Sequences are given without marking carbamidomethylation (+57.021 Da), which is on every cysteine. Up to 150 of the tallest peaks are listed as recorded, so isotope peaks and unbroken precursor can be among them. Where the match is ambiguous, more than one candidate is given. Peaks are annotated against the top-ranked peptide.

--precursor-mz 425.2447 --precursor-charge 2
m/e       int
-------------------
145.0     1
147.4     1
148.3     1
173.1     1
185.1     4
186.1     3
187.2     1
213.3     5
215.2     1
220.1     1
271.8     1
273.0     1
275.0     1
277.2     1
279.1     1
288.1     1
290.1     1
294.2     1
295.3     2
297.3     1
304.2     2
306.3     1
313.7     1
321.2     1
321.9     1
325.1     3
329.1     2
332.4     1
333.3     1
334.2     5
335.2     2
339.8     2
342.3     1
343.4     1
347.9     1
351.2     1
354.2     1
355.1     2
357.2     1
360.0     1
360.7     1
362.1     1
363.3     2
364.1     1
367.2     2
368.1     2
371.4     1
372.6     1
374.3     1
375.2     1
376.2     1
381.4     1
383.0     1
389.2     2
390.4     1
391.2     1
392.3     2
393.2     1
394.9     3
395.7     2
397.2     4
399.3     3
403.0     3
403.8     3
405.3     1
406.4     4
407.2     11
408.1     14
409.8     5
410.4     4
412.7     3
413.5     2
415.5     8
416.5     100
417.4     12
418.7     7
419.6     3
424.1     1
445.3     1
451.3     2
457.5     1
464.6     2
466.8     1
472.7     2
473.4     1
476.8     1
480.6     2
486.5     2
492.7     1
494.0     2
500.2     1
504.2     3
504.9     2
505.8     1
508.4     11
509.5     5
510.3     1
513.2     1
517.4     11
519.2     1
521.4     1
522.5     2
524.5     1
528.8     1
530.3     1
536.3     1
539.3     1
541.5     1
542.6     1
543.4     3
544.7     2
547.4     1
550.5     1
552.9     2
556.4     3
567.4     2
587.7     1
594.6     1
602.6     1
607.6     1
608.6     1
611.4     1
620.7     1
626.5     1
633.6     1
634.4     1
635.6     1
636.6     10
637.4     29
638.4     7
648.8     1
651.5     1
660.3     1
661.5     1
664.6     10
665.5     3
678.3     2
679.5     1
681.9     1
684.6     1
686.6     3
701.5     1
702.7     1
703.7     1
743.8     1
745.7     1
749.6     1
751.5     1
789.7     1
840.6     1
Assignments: 407.2 [y3 +LFK] | 508.4 [y4 +T] | 664.6 [y6 +GV] | 556.4 [b6] | 325.1 [b4-NH3] | 416.5 [precursor-H2O 2+] | 665.5 [y6 M+1]
Possible peptides:
  ANGVTLFK, probable
Mods: none
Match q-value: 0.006
Measured neutral mass: 848.475 Da
Residues whose order the peaks leave open: A1-N2, G3-V4, F7-K8

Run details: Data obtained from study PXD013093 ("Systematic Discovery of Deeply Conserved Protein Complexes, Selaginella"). Source species: Selaginella moellendorffii. Experimental condition: run type: fraction series; material: green tissue; extract: native protein extract, size exclusion chromatography; fraction: SEC fraction 33. Digestion protease: trypsin. Instrument: Orbitrap Fusion Lumos. Fragments were measured at unit resolution, so match them within 0.5 m/z.